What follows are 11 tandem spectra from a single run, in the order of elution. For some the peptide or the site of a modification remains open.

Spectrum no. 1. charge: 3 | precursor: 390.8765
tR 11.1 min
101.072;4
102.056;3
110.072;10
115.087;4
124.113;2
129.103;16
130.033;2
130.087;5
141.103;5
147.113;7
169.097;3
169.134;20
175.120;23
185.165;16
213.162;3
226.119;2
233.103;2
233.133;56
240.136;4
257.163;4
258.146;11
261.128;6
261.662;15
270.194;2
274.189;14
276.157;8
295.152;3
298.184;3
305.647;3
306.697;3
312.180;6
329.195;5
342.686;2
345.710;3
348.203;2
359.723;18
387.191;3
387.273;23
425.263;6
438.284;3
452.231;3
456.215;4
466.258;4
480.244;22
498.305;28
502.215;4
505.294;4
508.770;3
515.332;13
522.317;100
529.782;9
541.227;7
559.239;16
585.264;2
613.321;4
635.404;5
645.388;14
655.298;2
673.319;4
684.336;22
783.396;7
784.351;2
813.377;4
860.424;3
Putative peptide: KEEDGPQIVR [0.99]
Assignments: 175.12 y1, 274.19 y2, 387.27 y3, 515.33 y4, 306.70 y5^2+, 258.15 b2, 387.19 b3, 502.22 b4, 559.24 b5, 784.35 b7, 257.16 y2-17, 498.31 y4-17, 298.18 y5-17^2+, 240.14 b2-18, 541.23 b5-18, 101.07 imm Q, 102.06 imm E

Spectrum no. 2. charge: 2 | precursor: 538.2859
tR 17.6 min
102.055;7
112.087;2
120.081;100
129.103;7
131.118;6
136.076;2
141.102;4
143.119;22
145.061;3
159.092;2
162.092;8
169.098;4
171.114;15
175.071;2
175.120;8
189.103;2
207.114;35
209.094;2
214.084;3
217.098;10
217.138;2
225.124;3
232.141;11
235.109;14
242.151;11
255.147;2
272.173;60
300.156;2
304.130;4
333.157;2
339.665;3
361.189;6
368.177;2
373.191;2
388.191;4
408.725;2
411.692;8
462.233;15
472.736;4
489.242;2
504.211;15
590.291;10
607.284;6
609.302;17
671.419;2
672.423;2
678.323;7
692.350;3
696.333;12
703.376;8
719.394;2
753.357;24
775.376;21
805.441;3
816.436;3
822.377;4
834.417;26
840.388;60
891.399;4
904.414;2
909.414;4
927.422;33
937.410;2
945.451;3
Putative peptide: LQMITQEGR [0.90]
Assignments: 175.12 y1, 232.14 y2, 489.24 y4, 590.29 y5, 703.38 y6, 834.42 y7, 242.15 b2, 373.19 b3, 945.45 y8-17, 472.74 y8-18^2+, 225.12 b2-17, 102.06 imm E, 112.09 imm R-17
Further peaks fit a co-eluting peptide: FSSGSFTEGR/2 at m/z 537.75, with 235.11 b2, 462.23 y4, 609.30 y5, 696.33 y6, 753.36 y7, 840.39 y8, 927.42 y9

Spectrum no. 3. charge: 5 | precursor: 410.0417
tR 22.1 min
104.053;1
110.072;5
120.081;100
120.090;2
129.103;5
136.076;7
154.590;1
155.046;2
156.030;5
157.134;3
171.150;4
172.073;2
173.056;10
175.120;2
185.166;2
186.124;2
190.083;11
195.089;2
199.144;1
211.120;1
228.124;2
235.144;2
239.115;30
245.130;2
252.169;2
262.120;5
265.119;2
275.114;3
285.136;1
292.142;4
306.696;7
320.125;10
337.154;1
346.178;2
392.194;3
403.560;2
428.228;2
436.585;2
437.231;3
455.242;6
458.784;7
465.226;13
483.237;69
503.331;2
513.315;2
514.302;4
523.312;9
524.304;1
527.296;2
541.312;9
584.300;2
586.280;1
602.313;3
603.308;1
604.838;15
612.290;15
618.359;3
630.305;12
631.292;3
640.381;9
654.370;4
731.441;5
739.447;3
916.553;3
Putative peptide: VIRDGVVVYEGKLDSLKR [0.99]
Assignments: 175.12 y1, 503.33 y4, 252.17 y4^2+, 618.36 y5, 731.44 y6, 916.55 y8, 458.78 y8^2+, 604.84 y10^2+, 403.56 y10^3+, 654.37 y11^2+, 436.59 y11^3+, 541.31 b5, 640.38 b6, 739.45 b7, 514.30 y9-18^2+, 185.17 a2, 513.32 a5, 136.08 imm Y

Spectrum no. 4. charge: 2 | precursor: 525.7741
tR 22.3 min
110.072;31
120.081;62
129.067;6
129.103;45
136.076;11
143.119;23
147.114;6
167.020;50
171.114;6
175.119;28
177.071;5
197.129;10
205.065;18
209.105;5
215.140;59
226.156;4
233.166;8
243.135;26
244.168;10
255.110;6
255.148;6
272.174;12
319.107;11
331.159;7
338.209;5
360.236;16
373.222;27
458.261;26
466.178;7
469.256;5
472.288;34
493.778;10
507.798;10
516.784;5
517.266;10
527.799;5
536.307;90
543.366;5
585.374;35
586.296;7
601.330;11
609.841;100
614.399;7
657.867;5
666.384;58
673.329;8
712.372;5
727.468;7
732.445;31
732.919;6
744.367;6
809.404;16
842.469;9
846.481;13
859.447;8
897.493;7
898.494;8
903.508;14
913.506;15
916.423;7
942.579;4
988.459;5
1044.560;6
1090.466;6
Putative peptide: M[Oxidation]GNFLVTPR [0.99]
Assignments: 175.12 y1, 272.17 y2, 373.22 y3, 472.29 y4, 585.37 y5, 732.45 y6, 846.48 y7, 903.51 y8, 205.07 b2, 319.11 b3, 466.18 b4, 255.15 y2-17, 255.11 b3-64, 177.07 a2, 493.78 precursor-64^2+, 517.27 precursor-17^2+, 120.08 imm F

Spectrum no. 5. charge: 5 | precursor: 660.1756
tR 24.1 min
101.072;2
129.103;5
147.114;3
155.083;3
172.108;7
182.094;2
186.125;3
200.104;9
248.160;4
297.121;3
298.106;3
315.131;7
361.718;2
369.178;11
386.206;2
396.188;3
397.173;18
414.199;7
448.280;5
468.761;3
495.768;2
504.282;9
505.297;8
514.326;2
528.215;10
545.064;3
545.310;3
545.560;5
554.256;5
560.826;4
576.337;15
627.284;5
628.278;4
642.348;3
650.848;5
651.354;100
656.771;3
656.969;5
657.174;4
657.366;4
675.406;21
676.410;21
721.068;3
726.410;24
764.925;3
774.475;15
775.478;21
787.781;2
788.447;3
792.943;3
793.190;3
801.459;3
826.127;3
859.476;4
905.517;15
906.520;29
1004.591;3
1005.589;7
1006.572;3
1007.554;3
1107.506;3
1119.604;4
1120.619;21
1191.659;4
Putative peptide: KLITHEVDALPVVRPVEGGDKNKDLEVIGR [0.60]
Assignments: 801.46 y7, 726.41 y20^3+, 787.78 y22^3+, 826.13 y23^3+, 361.72 b6^2+, 468.76 b8^2+, 1007.55 b9, 504.28 b9^2+, 560.83 b10^2+, 495.77 b9-17^2+, 656.77 precursor-17^5+, 656.97 precursor-17^5+ iso1, 657.17 precursor-17^5+ iso2
Further peaks fit a co-eluting peptide: QADVMVVAGTVTK/2 at m/z 659.86, with 147.11 y1, 200.10 b2, 248.16 y2, 315.13 b3, 414.20 b4, 448.28 y4, 505.30 y5, 576.34 y6, 675.41 y7, 774.48 y8, 905.52 y9, 1004.59 y10

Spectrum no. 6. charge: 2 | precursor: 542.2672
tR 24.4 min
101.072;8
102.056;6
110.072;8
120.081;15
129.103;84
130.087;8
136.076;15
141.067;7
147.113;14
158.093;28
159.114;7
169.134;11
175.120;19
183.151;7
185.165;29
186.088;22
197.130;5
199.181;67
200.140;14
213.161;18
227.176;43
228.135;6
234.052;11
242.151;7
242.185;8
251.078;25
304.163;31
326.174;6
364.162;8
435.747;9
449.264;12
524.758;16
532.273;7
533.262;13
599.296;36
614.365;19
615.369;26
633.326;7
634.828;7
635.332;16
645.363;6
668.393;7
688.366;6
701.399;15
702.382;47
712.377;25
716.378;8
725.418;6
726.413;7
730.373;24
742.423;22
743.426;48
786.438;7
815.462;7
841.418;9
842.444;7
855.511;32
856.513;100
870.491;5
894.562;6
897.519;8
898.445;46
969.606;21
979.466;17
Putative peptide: NAGELGFGYR [0.99]
Assignments: 175.12 y1, 599.30 y5, 712.38 y6, 841.42 y7, 898.45 y8, 186.09 b2, 158.09 a2, 533.26 precursor-18^2+, 102.06 imm E, 120.08 imm F, 136.08 imm Y

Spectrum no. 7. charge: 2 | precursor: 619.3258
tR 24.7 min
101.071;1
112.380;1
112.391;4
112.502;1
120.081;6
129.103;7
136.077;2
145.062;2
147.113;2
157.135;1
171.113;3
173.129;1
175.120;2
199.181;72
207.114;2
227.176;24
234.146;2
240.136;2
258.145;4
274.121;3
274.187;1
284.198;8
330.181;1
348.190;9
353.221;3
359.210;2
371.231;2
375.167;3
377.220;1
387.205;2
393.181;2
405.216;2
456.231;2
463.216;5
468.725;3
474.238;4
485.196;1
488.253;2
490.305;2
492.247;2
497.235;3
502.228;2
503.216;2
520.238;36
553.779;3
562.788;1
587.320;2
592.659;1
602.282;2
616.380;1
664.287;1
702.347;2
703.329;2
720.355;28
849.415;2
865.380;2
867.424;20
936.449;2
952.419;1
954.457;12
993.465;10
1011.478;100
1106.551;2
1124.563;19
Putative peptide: ILGSFTVGDNSK [0.99]
Assignments: 147.11 y1, 234.15 y2, 348.19 y3, 463.22 y4, 520.24 y5, 720.36 y7, 867.42 y8, 954.46 y9, 1011.48 y10, 1124.56 y11, 562.79 y11^2+, 227.18 b2, 284.20 b3, 371.23 b4, 129.10 y1-18, 330.18 y3-18, 502.23 y5-18, 503.22 y5-17, 602.28 y6-17, 702.35 y7-18, 703.33 y7-17, 849.42 y8-18, 936.45 y9-18, 468.73 y9-18^2+, 993.47 y10-18, 497.24 y10-18^2+, 1106.55 y11-18, 553.78 y11-18^2+, 353.22 b4-18, 199.18 a2, 145.06 GS internal, 171.11 LG internal, 240.14 LGS-18 internal, 258.15 LGS internal, 393.18 GSFT internal, 405.22 LGSF internal, 120.08 imm F

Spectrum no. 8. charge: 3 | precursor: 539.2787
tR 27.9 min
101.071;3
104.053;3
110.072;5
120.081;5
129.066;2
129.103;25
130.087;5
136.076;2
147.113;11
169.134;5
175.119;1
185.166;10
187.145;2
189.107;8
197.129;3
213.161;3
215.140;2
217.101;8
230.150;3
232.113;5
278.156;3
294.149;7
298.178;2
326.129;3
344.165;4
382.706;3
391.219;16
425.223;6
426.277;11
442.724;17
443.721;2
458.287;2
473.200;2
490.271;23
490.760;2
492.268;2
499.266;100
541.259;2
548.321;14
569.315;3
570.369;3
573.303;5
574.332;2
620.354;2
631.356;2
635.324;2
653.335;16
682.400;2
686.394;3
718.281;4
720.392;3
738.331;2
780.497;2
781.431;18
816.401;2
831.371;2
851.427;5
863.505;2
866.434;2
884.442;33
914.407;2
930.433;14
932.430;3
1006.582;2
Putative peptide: VIGMHFMNPVPVM[Oxidation]K [0.90]
Assignments: 147.11 y1, 294.15 y2, 490.27 y4, 686.39 y6, 213.16 b2, 816.40 b7, 930.43 b8, 129.10 y1-18, 130.09 y1-17, 230.15 y2-64, 653.34 b12-17^2+, 185.17 a2, 326.13 GMH internal, 344.17 PVM[Oxidation] internal, 473.20 GMHF internal, 104.05 imm M, 110.07 imm H, 120.08 imm F

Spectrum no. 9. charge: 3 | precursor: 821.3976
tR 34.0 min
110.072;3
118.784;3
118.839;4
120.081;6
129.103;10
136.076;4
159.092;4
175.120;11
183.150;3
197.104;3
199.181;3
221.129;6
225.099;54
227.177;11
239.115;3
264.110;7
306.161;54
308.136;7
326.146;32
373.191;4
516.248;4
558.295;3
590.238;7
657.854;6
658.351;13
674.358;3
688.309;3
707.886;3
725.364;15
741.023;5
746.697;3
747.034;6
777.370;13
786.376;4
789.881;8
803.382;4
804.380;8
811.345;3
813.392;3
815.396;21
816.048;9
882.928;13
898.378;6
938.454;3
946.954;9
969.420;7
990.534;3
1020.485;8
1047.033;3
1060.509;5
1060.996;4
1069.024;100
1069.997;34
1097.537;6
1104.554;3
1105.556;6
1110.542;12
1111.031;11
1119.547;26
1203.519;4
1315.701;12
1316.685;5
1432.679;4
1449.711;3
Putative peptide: SHTPFQWEPQVEMEELYRR [0.90]
Assignments: 175.12 y1, 1449.71 y11, 725.36 y11^2+, 789.88 y12^2+, 882.93 y13^2+, 946.95 y14^2+, 1020.49 y15^2+, 1069.02 y16^2+, 1119.55 y17^2+, 746.70 y17^3+, 225.10 b2, 326.15 b3, 1432.68 y11-17, 938.45 y14-17^2+, 1060.51 y16-17^2+, 1110.54 y17-18^2+, 1111.03 y17-17^2+, 308.14 b3-18, 197.10 a2, 815.40 precursor-18^3+, 239.12 HT internal, 373.19 PFQ internal, 688.31 PFQWE internal, 110.07 imm H, 120.08 imm F, 136.08 imm Y, 159.09 imm W, 747.03 y17^3+ iso1

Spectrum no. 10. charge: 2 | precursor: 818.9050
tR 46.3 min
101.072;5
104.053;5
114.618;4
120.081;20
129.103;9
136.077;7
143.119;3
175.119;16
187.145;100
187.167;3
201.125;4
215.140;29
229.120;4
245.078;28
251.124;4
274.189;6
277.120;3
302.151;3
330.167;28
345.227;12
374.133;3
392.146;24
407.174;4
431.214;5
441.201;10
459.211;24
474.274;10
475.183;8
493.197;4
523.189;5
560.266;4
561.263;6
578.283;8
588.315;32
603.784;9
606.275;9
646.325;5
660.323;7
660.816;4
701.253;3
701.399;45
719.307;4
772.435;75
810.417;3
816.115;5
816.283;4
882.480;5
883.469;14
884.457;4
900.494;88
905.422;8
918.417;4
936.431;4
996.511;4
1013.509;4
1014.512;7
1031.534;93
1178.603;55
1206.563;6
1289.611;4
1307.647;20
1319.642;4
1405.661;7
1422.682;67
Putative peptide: TIDEFMQALNEAVR [0.99]
Assignments: 175.12 y1, 274.19 y2, 345.23 y3, 474.27 y4, 588.32 y5, 701.40 y6, 772.44 y7, 900.49 y8, 1031.53 y9, 1178.60 y10, 1307.65 y11, 1422.68 y12, 215.14 b2, 330.17 b3, 459.21 b4, 606.28 b5, 882.48 y8-18, 883.47 y8-17, 1014.51 y9-17, 1405.66 y12-17, 441.20 b4-18, 719.31 b6-18, 918.42 b8-18, 187.15 a2, 431.21 a4, 578.28 a5, 201.13 ID-28 internal, 229.12 ID internal, 245.08 DE internal, 277.12 EF internal, 392.15 DEF internal, 407.17 FMQ internal, 523.19 DEFM internal, 101.07 imm Q, 104.05 imm M, 120.08 imm F

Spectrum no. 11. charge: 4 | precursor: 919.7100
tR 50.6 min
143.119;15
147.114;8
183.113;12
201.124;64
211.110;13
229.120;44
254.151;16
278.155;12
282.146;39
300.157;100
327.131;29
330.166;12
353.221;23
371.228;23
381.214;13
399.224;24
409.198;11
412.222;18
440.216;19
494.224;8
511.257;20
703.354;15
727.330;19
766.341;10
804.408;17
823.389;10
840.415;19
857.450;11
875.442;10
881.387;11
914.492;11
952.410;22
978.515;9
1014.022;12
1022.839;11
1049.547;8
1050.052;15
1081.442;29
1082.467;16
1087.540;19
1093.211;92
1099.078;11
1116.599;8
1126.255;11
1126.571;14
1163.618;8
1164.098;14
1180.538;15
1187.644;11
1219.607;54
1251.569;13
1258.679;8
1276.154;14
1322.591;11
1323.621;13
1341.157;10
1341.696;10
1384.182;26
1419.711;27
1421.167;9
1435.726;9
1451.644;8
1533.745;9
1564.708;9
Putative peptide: EVAVPDNLASEIPSYREKLIEAAVEADDELMMK [0.99]
Assignments: 147.11 y1, 278.16 y2, 409.20 y3, 766.34 y6, 881.39 y7, 952.41 y8, 1081.44 y9, 1180.54 y10, 1251.57 y11, 1322.59 y12, 1451.64 y13, 1564.71 y14, 1219.61 y21^2+, 1276.15 y22^2+, 1384.18 y24^2+, 1419.71 y25^2+, 1093.21 y29^3+, 229.12 b2, 300.16 b3, 399.22 b4, 211.11 b2-18, 282.15 b3-18, 381.21 b4-18, 201.12 a2, 371.23 a4, 327.13 PDN internal, 330.17 SEI internal, 440.22 PDNL internal, 511.26 PDNLA internal

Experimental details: Taxonomy: Desulfofundulus sp. TPOSR. Sample details: strain: TPOSR (DSM 110707); genome: GCF_011393055.1; material: cells; treatment: lactate (20 mM) as electron donor; time: mid-exponential phase. The digest was prepared with trypsin. The mass spectrometer used was Orbitrap Exploris 480, with HCD as the fragmentation method.